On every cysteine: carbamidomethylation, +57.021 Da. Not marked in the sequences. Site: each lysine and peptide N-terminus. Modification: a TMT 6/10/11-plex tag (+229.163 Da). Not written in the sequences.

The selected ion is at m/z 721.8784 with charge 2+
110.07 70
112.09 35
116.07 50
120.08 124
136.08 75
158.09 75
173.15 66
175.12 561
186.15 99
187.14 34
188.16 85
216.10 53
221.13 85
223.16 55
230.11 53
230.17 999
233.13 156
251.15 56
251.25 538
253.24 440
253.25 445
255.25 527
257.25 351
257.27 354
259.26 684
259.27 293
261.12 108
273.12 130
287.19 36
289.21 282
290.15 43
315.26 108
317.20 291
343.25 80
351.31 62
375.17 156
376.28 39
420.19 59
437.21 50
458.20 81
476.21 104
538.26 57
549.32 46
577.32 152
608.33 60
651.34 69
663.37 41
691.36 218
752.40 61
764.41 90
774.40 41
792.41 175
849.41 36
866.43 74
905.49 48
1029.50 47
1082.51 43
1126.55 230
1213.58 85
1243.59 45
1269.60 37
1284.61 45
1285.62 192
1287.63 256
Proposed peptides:
* SPYNTLTFDR - firm
PTMs: only the fixed ones
Formula: C62[13C]4H100N15[15N]O20
Precursor error: +1.3 ppm
Intensity explained: 43%
Backbone bonds with an ion: 9 of 9
Neutral mass: 1441.742 Da
Order taken from the database: none
Annotated peaks: y1 at 175.12, y2 at 290.15, y3 at 437.21, y4 at 538.26, y5 at 651.34, y6 at 752.40, y7 at 866.43, y8 at 1029.50, y9 at 1126.55, b1 at 317.20, b3 at 577.32, b4 at 691.36, b5 at 792.41, b6 at 905.49, y1-NH3 at 158.09, y2-NH3 at 273.12, y3-NH3 at 420.19, y7-NH3 at 849.41, b5-H2O at 774.40, a1 at 289.21, a3 at 549.32, a4 at 663.37, a5 at 764.41, int PYN at 375.17, int PYNT at 476.21, imm(R-NH3) at 112.09, imm(F) at 120.08, imm(Y) at 136.08, whole tag at 230.17

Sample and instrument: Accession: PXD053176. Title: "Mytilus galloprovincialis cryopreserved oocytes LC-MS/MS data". The sample material stems from Mytilus galloprovincialis. Experimental condition: material: oocytes; multiplexed conditions: seawater control, DMSO 1.5 M, ethylene glycol 1.5 M, each cryoprotectant with flash freezing or monitored slow freezing; fraction: 4. The peptides result from digestion with trypsin. Mass spectrometer: LTQ Orbitrap Elite.